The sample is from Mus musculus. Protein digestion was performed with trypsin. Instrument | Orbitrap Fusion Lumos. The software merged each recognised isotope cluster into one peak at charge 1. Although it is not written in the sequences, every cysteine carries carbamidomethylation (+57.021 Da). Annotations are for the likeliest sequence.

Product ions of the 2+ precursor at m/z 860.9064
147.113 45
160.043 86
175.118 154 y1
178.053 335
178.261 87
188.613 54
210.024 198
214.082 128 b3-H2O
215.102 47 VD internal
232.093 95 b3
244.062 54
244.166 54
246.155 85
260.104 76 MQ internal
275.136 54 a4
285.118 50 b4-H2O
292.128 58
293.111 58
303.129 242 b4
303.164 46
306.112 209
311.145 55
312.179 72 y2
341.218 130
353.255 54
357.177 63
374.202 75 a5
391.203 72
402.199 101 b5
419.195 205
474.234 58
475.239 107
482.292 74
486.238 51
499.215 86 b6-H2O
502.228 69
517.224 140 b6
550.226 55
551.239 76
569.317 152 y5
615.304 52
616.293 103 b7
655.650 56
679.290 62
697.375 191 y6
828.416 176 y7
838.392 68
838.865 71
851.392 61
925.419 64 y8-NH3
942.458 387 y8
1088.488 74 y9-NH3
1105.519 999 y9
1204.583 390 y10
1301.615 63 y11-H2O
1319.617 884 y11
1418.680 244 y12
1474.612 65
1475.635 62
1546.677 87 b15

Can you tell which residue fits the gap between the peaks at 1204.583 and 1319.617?
Spacing 115.034 -> aspartate (D), residue mass 115.027.

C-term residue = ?
Arginine, written R.

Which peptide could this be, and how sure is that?
SSGAVDVYNMQSGIHR 99%

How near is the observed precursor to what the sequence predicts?
We calculate m/z 860.9072, so the error is -0.9 ppm.

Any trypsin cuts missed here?
No missed cleavages.

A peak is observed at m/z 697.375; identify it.
At m/z 697.375 the ion is y6, which denotes the last 6 residues (QSGIHR), charge 1+.